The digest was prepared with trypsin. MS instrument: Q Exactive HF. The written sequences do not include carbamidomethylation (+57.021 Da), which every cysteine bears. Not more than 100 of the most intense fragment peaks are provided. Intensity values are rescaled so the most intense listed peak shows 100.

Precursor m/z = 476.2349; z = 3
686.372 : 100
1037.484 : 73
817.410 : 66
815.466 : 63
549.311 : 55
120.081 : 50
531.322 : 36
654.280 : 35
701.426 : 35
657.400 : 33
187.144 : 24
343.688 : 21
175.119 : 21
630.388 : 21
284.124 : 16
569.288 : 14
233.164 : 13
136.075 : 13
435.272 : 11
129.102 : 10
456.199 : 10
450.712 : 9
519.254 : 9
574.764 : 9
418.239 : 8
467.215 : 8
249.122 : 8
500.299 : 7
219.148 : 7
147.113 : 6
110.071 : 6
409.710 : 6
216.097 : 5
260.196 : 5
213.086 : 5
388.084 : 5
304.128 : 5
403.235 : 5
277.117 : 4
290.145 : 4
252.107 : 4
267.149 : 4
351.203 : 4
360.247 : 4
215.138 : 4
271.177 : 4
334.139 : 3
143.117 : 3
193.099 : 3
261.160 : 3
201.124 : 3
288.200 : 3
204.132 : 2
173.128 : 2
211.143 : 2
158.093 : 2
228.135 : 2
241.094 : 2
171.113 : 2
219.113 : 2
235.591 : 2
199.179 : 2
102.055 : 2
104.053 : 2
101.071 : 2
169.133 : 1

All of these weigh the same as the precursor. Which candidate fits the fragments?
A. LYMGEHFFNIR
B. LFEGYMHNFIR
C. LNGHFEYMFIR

B fits best.

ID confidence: 99%
Labelled peaks:
686.372 → y5+
1037.484 → y8+
817.410 → y6+
549.311 → y4+
120.081 → Imm-F
343.688 → y5++
175.119 → y1+
233.164 → a2+
136.075 → Imm-Y
435.272 → y3+
519.254 → y8++
574.764 → y9-H2O++
418.239 → y3-NH3+
249.122 → FE-CO internal
110.071 → Imm-H
277.117 → FE internal
252.107 → HN internal
271.177 → y2-NH3+
334.139 → FEG internal
261.160 → b2+
288.200 → y2+
158.093 → y1-NH3+
102.055 → Imm-E
104.053 → Imm-M
Further peaks fit a co-eluting peptide: TLPDALNAVLKDR (3+), giving b2+ 215.138, y2+ 290.145, y4+ 531.322, y5+ 630.388, y6+ 701.426, y7+ 815.466